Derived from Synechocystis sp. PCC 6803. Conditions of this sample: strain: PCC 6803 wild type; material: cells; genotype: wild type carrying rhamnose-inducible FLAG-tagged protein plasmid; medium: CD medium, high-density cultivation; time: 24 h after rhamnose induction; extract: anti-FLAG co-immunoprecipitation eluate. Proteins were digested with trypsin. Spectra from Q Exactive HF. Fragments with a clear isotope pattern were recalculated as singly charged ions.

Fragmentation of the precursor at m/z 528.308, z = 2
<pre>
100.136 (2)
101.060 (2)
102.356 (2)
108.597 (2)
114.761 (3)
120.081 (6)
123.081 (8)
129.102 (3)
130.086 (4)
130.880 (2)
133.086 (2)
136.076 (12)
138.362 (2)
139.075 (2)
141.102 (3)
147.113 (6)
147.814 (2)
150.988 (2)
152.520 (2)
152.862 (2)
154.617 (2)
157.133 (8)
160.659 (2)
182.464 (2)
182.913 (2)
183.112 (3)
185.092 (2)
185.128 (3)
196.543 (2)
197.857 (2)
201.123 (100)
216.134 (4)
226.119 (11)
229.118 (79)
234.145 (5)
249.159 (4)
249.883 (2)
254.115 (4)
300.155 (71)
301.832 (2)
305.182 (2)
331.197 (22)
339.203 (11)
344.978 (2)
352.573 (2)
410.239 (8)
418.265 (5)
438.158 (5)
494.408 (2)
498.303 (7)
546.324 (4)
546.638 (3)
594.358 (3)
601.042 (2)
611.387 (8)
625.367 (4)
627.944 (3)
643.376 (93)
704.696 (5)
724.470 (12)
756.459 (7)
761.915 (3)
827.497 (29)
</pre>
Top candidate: DLALPQLASK (99%)
Formula: C47H82N12O15
Backbone bonds with an ion: 8 of 9
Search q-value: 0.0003
Measured neutral mass: 1054.601 Da
Residues the ladder does not order: D1-L2
What each peak is: a2 (201.12); y6 (643.38); b2 (229.12); b3 (300.16); y8 (827.50); int(PQ) (226.12); int(LPQ) (339.20); int(ALPQ) (410.24); int(LA-CO) (157.13); y7 (756.46); y1 (147.11); y4 (418.27); y2 (234.15); y5 (546.32); y6-H2O (625.37); y2-H2O (216.13); y1-NH3 (130.09); y1-H2O (129.10); int(LA) (185.13); y3 (305.18)